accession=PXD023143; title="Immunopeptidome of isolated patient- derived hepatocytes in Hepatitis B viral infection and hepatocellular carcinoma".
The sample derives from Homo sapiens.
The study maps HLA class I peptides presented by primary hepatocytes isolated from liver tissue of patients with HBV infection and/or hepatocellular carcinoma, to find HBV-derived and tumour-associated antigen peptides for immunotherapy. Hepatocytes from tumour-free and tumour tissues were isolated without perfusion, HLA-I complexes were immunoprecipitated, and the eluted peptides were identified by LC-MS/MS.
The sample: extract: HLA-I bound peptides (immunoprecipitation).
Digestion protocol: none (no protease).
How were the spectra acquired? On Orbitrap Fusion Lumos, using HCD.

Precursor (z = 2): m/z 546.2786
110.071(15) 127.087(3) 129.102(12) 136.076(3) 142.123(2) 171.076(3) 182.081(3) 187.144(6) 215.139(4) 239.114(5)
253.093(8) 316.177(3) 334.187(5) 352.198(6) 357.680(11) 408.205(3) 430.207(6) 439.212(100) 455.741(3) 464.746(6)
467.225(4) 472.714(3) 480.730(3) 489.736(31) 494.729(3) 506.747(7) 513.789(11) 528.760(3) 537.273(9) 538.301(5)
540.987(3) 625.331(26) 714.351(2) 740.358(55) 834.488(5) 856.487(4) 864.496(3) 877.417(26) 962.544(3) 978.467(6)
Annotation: Imm-H at 110.071, Imm-Y at 136.076, y1 at 182.081, a2 at 187.144, b2 at 215.139, internal TH at 239.114, internal HD at 253.093, b3-H2O at 334.187, b3 at 352.198, y7-H2O++ at 430.207, y7++ at 439.212, b8++ at 455.741, b4 at 467.225, y8-H2O++ at 480.730, y8++ at 489.736, prec-H2O++ at 537.273, y4 at 538.301, y5 at 625.331, y6 at 740.358, y7 at 877.417, y8 at 978.467
Sequence: LTHDSSIRY, firm
Modified residues: none
Theoretical neutral mass: 1090.5407 Da
Error: +1.8 ppm
Cleavages seen: 6 of 8
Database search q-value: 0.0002
Protein: Fibrinogen gamma chain (FGG, P02679)
Taxon: Homo sapiens
Observed mass: 1090.543 Da
Order not fixed by the main ion series: S6-R8